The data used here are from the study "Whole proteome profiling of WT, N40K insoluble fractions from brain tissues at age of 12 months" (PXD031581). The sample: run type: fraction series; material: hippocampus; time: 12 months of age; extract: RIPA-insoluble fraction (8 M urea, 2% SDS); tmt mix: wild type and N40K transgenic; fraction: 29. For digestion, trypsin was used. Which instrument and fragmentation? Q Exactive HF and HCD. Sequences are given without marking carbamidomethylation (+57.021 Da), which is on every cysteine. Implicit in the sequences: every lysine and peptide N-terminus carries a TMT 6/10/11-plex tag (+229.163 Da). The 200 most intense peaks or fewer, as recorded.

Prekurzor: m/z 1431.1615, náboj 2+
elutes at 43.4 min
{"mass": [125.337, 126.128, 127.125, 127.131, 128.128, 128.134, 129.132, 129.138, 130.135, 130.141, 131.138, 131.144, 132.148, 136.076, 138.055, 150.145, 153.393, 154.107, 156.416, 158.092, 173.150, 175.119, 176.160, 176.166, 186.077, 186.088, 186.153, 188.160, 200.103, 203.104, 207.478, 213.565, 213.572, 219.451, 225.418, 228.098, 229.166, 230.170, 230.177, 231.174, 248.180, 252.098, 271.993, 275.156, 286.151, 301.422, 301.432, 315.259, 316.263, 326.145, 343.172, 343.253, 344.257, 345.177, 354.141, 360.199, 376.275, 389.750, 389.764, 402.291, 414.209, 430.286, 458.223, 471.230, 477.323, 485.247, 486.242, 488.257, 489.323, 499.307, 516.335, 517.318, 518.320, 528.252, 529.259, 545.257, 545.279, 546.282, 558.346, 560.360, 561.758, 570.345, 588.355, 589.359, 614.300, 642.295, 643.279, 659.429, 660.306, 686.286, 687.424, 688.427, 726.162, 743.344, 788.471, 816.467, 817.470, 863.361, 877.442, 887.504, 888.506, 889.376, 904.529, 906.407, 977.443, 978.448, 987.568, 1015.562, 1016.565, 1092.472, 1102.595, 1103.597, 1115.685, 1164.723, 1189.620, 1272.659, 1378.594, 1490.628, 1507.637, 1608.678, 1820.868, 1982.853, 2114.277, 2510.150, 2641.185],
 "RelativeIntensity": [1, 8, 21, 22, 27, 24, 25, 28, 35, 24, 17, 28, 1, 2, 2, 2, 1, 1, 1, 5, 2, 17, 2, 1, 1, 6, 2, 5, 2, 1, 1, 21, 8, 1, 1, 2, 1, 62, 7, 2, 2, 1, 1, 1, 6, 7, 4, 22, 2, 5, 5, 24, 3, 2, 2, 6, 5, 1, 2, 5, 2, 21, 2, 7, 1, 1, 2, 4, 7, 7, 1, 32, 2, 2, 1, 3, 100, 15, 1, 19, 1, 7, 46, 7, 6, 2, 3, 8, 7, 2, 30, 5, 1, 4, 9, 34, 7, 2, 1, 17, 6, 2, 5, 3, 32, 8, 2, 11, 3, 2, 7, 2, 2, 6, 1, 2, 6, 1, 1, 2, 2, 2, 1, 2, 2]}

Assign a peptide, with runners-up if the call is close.
1. LSSAVEAQSSTESAQDAYM(ox)DGQGQR [99%]

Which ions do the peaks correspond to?
  126.13 tag reporter
  127.13 tag reporter
  127.13 tag reporter
  128.13 tag reporter
  128.13 tag reporter
  129.13 tag reporter
  129.14 tag reporter
  130.14 tag reporter
  130.14 tag reporter
  131.14 tag reporter
  131.14 tag reporter
  132.15 tag reporter 13C
  136.08 Y immonium
  158.09 y1-NH3
  175.12 y1
  186.09 internal GQ
  200.10 internal AQ
  230.17 tag ion
  231.17 tag ion 13C
  286.15 y2-NH3
  315.26 a1
  316.26 a1 13C
  343.17 y3-NH3
  343.25 b1
  344.26 b1 13C
  345.18 internal SSAV
  360.20 y3
  402.29 a2
  430.29 b2
  471.23 y4-NH3
  488.26 y4
  489.32 a3
  499.31 b3-H2O
  517.32 b3
  518.32 b3 13C
  528.25 y5-NH3
  529.26 y5-NH3 13C
  545.28 y5
  546.28 y5 13C
  560.36 a4
  570.35 b4-H2O
  588.36 b4
  589.36 b4 13C
  642.30 y6-H2O
  643.28 y6-NH3
  659.43 a5
  660.31 y6
  687.42 b5
  688.43 b5 13C
  743.34 y7-CH4SO
  788.47 a6
  816.47 b6
  817.47 b6 13C
  887.50 b7
  888.51 b7 13C
  906.41 y8-CH4SO
  977.44 y9-CH4SO
  978.45 y9-CH4SO 13C
  987.57 a8
  1015.56 b8
  1016.57 b8 13C
  1092.47 y10-CH4SO
  1102.60 b9
  1103.60 b9 13C
  1189.62 b10
  1272.66 b11-H2O
  1378.59 y13-CH4SO
  1507.64 y14-CH4SO
  1608.68 y15-CH4SO
  1820.87 b16